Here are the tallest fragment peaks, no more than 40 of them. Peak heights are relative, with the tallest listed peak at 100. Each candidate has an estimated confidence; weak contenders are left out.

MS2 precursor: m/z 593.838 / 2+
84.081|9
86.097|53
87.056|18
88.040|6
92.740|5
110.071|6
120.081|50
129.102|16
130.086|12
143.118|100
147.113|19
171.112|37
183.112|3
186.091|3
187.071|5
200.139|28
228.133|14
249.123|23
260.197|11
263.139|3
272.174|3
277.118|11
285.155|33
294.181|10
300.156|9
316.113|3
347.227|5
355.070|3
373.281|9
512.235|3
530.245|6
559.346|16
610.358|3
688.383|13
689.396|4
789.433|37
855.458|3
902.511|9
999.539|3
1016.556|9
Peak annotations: [(147.11, "y1"), (260.20, "y2"), (373.28, "y3"), (559.35, "y5"), (688.38, "y6"), (789.43, "y7"), (902.51, "y8"), (1016.56, "y9"), (171.11, "b2"), (285.16, "b3"), (129.10, "y1-18"), (130.09, "y1-17"), (999.54, "y9-17"), (143.12, "a2"), (187.07, "internal EG"), (200.14, "internal IN-28"), (228.13, "internal IN"), (300.16, "internal GEL"), (316.11, "internal EGE"), (84.08, "K-17 immonium"), (86.10, "L/I immonium"), (87.06, "N immonium")]
Peptide call: GINLTEGELLK (firm, 99%)
Modifications: none | Formula: C52H91N13O18 | Explained intensity: 75% | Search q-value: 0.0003 | Observed mass: 1185.661 Da | Order taken from the database: G1-I2, G7-E8

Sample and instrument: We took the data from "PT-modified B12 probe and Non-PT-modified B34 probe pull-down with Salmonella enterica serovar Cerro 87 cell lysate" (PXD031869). Origin (species): Salmonella enterica subsp. enterica serovar Cerro. Streptavidin bead pull-down with biotinylated DNA probes, SDS-PAGE, in-gel trypsin digestion, Strata X desalting, nano-LC C18 (44 min gradient), Q Exactive HCD MS/MS, Mascot search. Experimental condition: strain: Cerro 87; material: cell lysate pull-down; medium: LB; treatment: PT-modified DNA probe B12 pull-down. Digestion enzyme: trypsin. MS instrument: Q Exactive.